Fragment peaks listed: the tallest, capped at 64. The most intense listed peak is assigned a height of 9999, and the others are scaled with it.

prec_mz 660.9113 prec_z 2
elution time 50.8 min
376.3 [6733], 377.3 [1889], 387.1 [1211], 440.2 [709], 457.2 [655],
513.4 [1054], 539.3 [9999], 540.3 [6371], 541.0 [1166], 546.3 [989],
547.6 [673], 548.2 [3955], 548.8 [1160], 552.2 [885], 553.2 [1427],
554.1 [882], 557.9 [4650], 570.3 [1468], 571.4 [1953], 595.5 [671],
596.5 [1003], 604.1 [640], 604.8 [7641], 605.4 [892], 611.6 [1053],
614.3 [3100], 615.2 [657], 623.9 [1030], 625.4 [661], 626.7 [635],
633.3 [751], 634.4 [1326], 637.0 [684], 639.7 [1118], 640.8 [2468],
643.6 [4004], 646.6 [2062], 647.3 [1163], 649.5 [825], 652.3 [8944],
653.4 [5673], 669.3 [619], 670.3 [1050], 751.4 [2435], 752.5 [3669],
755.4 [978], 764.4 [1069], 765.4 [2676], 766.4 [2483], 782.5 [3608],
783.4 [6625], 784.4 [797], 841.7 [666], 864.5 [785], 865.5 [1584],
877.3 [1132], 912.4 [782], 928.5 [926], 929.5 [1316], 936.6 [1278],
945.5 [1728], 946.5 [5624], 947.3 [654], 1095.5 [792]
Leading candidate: SANIALVLYK[TMT6plex] 0.99
Calculated monoisotopic mass: 1319.8016 Da
Share of listed intensity explained: 28%
Backbone bonds with an ion: 5 of 9
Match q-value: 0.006
From protein: Large ribosomal subunit protein uL2 (rplB, P60424)
Protein positions: 88-97
Observed mass: 1319.808 Da
Residues the ladder does not order: S1-A5
Peaks accounted for:
  376.3 y1
  539.3 y2
  751.4 y4
  864.5 y5
  457.2 b5
  570.3 b6
  669.3 b7
  782.5 b8
  945.5 b9
  634.4 y3-18
  440.2 b5-17
  552.2 b6-18
  553.2 b6-17
  764.4 b8-18
  765.4 b8-17
  928.5 b9-17
  377.3 y1 13C

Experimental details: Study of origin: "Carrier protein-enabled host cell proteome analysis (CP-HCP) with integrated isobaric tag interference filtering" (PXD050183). The origin of the sample is Escherichia coli. Sample details: strain: DH5-alpha; material: cell lysate digest; medium: LB broth. Proteins were cut into peptides with trypsin. Acquisition: CID on Orbitrap Fusion. Expect fragment mass errors of up to 0.5 m/z.